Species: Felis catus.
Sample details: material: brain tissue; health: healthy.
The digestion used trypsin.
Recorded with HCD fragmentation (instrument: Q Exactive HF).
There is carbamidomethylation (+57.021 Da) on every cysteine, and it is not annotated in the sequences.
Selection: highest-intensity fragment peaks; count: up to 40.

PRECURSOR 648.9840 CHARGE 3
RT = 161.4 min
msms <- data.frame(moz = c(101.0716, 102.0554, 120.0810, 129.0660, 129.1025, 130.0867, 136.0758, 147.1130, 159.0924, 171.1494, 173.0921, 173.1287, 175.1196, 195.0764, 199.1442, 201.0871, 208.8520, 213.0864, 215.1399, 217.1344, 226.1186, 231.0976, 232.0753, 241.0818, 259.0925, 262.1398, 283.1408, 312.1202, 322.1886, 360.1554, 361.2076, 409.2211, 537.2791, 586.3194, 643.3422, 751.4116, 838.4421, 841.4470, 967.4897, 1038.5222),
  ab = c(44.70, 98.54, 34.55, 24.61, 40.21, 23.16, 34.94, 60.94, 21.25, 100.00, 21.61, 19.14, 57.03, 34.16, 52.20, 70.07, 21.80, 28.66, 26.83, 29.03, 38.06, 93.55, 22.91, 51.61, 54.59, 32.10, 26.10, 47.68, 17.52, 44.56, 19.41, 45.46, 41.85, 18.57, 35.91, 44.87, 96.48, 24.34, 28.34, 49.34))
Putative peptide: VVGNPFDSQTEQGPQVDK (good, 90%)
Mods: none
Chemical formula: C83H129N23O31
Theoretical neutral mass: 1943.9225 Da
Precursor error: +3.9 ppm
Intensity explained: 38%
Bonds covered: 6 of 17
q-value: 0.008
Organism: Felis catus
Observed mass: 1943.930 Da
Order taken from the database: G3-Q12, P14-Q15
Ions assigned: 147.1130 = y1, 262.1398 = y2, 361.2076 = y3, 586.3194 = y5, 643.3422 = y6, 199.1442 = b2, 129.1025 = y1-18, 130.0867 = y1-17, 171.1494 = a2, 283.1408 = internal-QGP, 360.1554 = internal-PFD, 101.0716 = imm. Q, 102.0554 = imm. E, 120.0810 = imm. F
Probably mixed in: EEAESTLQSFR [z=2] - 175.1196 = y1, 259.0925 = b2, 322.1886 = y2, 409.2211 = y3, 537.2791 = y4, 751.4116 = y6, 838.4421 = y7, 967.4897 = y8, 1038.5222 = y9